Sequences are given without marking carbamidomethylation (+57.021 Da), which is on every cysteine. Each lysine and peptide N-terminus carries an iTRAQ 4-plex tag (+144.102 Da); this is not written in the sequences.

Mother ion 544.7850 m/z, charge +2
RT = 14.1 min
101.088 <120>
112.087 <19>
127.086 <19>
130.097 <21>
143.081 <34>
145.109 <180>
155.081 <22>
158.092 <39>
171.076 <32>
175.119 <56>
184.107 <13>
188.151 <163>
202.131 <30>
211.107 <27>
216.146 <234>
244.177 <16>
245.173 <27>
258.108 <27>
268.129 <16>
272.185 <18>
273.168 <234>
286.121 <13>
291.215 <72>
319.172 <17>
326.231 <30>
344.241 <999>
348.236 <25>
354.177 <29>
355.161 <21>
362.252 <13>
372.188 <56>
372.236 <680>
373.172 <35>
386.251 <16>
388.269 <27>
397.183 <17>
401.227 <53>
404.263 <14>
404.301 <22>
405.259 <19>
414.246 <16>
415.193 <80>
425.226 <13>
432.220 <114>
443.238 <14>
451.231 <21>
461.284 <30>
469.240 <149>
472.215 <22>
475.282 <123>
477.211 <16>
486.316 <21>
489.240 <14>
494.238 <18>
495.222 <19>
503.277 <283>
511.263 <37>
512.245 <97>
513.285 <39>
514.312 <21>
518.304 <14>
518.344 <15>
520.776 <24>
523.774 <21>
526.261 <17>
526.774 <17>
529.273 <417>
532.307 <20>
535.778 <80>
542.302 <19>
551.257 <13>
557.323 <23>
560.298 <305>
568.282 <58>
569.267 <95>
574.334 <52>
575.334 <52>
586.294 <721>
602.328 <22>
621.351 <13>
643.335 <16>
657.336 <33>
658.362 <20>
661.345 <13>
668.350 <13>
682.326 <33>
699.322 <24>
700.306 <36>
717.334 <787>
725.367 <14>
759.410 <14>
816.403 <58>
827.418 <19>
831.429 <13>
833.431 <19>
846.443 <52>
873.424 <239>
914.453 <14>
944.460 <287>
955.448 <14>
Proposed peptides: {"AGVMGPP(ox)GSR": 0.99}
Calculated mass: 1087.5566 Da
Explained intensity: 77%
Protein: Collagen alpha-2(I) chain (COL1A2, P08123)
Taxon: Homo sapiens
Residues whose order the peaks leave open: none
Fragment annotation:
Imm-R-NH3	112.087
int. GP-CO	127.086
int. P(ox)G-CO	143.081
intact tag	145.109
int. GP	155.081
y1-NH3	158.092
int. P(ox)G	171.076
y1	175.119
a1	188.151
int. PP(ox)	211.107
b1	216.146
a2	245.173
int. P(ox)GS	258.108
int. GPP(ox)	268.129
b2	273.168
int. MGP	286.121
y3	319.172
a3	344.241
int. PP(ox)GS	355.161
b3	372.236
y4-NH3	415.193
y4	432.220
a4	475.282
b4	503.277
y5-H2O	511.263
y5-NH3	512.245
y5	529.273
a5	532.307
precursor-H2O^2	535.778
b5	560.298
y6-H2O	568.282
y6-NH3	569.267
y6	586.294
y7-H2O	699.322
y7-NH3	700.306
y7	717.334
y8	816.403
b8	827.418
y9	873.424
b9	914.453

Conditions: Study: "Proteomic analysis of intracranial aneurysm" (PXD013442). Sample organism: Homo sapiens. Sample details: material: brain vessel tissue; groups in itraq mix: control and three intracranial aneurysm subgroups (pooled). Digestion was done with trypsin. Recorded with HCD fragmentation (instrument: LTQ Orbitrap).